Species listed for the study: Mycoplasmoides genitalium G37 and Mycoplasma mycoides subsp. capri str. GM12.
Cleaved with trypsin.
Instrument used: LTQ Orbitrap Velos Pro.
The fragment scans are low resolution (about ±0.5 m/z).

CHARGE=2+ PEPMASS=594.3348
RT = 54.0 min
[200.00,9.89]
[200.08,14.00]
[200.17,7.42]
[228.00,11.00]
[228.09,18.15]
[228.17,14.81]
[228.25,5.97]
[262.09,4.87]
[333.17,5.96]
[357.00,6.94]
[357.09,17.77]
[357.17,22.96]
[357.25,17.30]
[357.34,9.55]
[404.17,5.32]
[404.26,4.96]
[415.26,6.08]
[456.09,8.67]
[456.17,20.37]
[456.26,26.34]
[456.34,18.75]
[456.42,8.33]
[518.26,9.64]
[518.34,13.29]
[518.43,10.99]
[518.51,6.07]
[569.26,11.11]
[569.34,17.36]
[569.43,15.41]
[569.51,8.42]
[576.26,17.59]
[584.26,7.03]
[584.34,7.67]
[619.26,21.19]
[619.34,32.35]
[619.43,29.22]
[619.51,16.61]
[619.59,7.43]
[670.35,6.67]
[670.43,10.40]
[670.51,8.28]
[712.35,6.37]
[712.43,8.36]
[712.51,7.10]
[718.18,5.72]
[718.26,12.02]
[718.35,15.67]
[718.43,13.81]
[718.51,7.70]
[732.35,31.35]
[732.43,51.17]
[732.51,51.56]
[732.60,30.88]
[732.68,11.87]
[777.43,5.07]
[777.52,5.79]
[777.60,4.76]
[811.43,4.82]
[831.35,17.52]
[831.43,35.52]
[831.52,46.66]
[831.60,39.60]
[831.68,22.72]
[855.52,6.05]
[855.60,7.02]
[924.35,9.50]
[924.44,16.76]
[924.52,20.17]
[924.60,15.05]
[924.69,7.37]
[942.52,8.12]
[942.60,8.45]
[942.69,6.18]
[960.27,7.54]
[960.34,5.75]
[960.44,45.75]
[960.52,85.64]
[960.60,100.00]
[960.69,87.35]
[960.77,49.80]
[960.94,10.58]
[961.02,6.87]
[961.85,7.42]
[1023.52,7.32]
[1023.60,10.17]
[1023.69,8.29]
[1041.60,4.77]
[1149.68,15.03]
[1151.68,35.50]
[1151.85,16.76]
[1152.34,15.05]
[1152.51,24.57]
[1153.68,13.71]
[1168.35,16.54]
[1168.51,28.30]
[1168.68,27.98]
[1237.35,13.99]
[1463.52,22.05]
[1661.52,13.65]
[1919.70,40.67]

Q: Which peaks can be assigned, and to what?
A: 333.17 [y3 +SVK] | 404.17 [y4 +A] | 518.34 [y5 +N] | 619.34 [y6 +T] | 732.51 [y7 +I] | 831.52 [y8 +V] | 960.60 [y9 +E] | 228.09 [b2 +NI] | 357.17 [b3 +E] | 456.26 [b4 +V] | 569.34 [b5 +I] | 670.43 [b6 +T] | 855.60 [b8 +NA] | 942.52 [b9 +S] | 1041.60 [b10 +V] | 924.52 [b9-H2O] | 1023.60 [b10-H2O] | 200.08 [a2]

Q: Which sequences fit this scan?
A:
1) NIEVITNASVK, 0.99

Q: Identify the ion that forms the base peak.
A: Assignment for m/z 960.60: y9, i.e. the last 9 residues (EVITNASVK), charge 1+.